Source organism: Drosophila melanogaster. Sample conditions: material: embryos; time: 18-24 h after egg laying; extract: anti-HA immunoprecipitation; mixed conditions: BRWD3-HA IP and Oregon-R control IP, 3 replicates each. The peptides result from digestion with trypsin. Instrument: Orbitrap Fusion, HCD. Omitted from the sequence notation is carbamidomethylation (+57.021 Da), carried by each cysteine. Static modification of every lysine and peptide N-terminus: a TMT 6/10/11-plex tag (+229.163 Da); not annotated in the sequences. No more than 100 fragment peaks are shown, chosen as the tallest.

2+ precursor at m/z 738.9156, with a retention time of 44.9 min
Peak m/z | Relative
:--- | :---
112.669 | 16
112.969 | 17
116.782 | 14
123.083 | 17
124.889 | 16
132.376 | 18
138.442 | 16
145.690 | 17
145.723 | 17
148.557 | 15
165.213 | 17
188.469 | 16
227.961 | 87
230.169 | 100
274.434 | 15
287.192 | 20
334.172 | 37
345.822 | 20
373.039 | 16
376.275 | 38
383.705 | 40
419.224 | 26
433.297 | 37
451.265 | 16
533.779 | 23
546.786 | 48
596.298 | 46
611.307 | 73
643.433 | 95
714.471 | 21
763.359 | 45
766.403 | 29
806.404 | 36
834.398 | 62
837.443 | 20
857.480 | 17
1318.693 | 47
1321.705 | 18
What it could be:
1. GTGGTCAPLGK (confidence 99%)
Modifications: only the fixed ones
Molecular formula: C57[13C]8H111N15[15N]2O19S
Precursor error: -0.4 ppm
Backbone bonds with an ion: 5 of 10
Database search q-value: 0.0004
Order not fixed by the main ion series: T2-C6, P8-L9
Identified fragments: 230.169 (cleaved tag); 287.192 (b1+); 376.275 (y1+); 433.297 (y2+); 643.433 (y4+); 714.471 (y5+); 763.359 (b6+); 806.404 (a7+); 834.398 (b7+); 857.480 (y6-NH3+)